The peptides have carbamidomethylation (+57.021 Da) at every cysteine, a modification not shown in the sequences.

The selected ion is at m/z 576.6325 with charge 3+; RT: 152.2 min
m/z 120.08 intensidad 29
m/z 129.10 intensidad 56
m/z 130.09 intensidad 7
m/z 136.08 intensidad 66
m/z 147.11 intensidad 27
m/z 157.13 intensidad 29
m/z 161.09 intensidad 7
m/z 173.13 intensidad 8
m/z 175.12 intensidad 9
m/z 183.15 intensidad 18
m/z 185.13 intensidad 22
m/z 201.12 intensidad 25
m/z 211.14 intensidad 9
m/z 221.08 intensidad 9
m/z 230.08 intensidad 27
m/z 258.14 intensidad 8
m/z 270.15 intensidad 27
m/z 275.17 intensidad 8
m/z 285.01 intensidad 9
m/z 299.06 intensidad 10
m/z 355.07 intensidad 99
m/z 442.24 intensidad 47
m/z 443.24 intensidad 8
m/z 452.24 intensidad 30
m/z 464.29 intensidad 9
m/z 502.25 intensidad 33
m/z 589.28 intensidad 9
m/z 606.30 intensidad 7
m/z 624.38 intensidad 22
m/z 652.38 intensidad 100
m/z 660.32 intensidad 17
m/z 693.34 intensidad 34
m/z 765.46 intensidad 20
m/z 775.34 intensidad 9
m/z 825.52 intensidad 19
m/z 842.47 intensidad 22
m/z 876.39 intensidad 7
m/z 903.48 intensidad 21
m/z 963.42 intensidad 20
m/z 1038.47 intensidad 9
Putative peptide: RGDIPLISTDASPEEK
Match confidence: very high
Alternative assignments: n/a
Mods: none
Formula: C73H122N20O28
Precursor error: +1.1 ppm
Bond coverage: 10 of 15
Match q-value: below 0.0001
Protein: Prolyl 4-hydroxylase alpha subunit domain-containing protein (TRIADDRAFT_64015, B3RZJ9)
Residues the ladder does not order: R1-I4, P13-E15
Matched peaks: 147.11 y1, 502.25 y4, 589.28 y5, 660.32 y6, 775.34 y7, 876.39 y8, 963.42 y9, 442.24 b4, 270.15 b5²⁺, 652.38 b6, 765.46 b7, 129.10 y1-H2O, 130.09 y1-NH3, 258.14 y2-H2O, 624.38 a6

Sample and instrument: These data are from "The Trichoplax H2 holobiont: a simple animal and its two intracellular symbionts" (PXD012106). Organism: Trichoplax sp. H2. Recorded for this sample: material: whole animals. Digestion was done with trypsin. The fragmentation method was HCD, and the measurements were made on Q Exactive.